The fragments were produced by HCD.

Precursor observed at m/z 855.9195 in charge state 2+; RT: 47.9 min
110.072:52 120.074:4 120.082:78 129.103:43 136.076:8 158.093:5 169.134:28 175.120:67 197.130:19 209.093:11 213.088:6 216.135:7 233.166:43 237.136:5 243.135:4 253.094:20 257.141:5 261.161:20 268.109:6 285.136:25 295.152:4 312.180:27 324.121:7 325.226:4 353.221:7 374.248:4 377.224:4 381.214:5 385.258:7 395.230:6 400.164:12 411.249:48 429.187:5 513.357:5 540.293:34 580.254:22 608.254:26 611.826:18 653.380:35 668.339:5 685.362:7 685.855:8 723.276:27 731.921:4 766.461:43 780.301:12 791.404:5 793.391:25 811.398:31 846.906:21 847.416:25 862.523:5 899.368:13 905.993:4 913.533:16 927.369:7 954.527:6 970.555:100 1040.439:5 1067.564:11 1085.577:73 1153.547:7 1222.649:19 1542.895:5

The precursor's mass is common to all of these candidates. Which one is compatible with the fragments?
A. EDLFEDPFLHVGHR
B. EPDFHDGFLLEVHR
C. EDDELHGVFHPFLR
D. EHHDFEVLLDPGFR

EPDFHDGFLLEVHR, listed as B.

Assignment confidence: almost certain, 99%
Ions assigned:
110.072: H immonium
120.082: F immonium
158.093: y1-NH3
175.120: y1
209.093: b2-H2O
213.088: PD internal
233.166: FL-CO internal
237.136: VH internal
243.135: LE internal
253.094: HD internal
257.141: FH-CO internal
261.161: FL internal
285.136: FH internal
295.152: y2-NH3
312.180: y2
324.121: b3-H2O
374.248: FLL internal
400.164: DFH internal
411.249: y3
540.293: y4
608.254: b5-H2O
611.826: y10++
653.380: y5
685.362: y11++
723.276: b6-H2O
766.461: y6
780.301: b7-H2O
791.404: y13++
846.906: precursor-H2O++
847.416: precursor-NH3++
913.533: y7
927.369: b8-H2O
970.555: y8
1067.564: y9-H2O
1085.577: y9
1153.547: b10-H2O
1222.649: y10